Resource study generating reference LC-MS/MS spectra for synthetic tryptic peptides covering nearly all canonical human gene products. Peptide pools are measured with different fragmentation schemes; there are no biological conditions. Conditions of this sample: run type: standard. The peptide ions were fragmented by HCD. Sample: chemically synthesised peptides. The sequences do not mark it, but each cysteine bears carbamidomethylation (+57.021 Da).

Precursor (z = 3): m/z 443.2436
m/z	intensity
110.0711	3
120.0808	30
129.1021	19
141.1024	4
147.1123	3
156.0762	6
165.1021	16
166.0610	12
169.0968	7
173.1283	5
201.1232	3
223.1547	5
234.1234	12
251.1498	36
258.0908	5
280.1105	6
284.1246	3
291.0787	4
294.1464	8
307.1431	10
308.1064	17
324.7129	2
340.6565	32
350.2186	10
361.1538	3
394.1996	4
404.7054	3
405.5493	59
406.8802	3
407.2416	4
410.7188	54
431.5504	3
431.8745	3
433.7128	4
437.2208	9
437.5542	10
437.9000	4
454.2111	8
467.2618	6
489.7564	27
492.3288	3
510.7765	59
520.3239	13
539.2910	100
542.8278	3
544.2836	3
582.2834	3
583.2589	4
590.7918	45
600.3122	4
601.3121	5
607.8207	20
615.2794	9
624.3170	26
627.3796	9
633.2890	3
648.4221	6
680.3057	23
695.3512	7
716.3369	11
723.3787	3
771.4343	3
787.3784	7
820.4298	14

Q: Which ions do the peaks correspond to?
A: 147.1123 (y1) | 307.1431 (y2) | 583.2589 (y4) | 680.3057 (y5) | 340.6565 (y5²⁺) | 404.7054 (y6²⁺) | 489.7564 (y8²⁺) | 539.2910 (y9²⁺) | 607.8207 (y10²⁺) | 405.5493 (y10³⁺) | 251.1498 (b2) | 350.2186 (b3) | 407.2416 (b4) | 520.3239 (b5) | 648.4221 (b6) | 324.7129 (b6²⁺) | 129.1021 (y1-H2O) | 223.1547 (a2) | 492.3288 (a5) | 110.0711 (imm(H)) | 120.0808 (imm(F))

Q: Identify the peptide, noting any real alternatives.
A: {"IHVGLKPFECK": "very high"}